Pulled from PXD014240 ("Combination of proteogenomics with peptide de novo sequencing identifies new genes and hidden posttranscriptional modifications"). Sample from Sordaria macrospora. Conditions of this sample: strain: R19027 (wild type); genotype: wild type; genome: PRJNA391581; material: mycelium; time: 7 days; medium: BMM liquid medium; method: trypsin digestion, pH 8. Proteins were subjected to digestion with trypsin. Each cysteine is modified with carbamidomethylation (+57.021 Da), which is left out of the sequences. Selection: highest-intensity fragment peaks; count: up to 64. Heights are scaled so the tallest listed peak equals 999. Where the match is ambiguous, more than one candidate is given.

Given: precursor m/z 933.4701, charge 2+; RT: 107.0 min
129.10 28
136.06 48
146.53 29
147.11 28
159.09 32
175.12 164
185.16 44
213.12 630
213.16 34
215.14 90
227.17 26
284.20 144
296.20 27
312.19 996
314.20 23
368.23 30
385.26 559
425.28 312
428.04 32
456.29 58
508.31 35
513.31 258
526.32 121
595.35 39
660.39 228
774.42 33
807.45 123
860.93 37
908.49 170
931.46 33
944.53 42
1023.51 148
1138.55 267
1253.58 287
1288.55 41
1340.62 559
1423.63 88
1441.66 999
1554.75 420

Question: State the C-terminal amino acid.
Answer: The residue is arginine (R).

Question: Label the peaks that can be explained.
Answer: y1 = 175.12; y3 = 385.26; y4 = 456.29; y5 = 513.31; y6 = 660.39; y7 = 807.45; y8 = 908.49; y9 = 1023.51; y10 = 1138.55; y11 = 1253.58; y12 = 1340.62; y13 = 1441.66; y14 = 1554.75; b2 = 213.12; b3 = 312.19; b4 = 425.28; b5 = 526.32; y3-NH3 = 368.23; y13-H2O = 1423.63; b5-H2O = 508.31; b6-H2O = 595.35; a3 = 284.20; internal VI-CO = 185.16; internal VI = 213.16; internal IT = 215.14

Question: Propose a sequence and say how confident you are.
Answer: (+42.01)-AVVITSDDDTFFGAPLR (99%)

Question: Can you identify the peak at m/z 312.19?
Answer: m/z 312.19 is labelled b3, which refers to the first 3 residues (AVV), charge 1+.

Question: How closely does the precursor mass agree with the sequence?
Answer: By calculation the m/z is 933.4676, which means an error of +2.7 ppm.

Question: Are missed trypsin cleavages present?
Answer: It has none.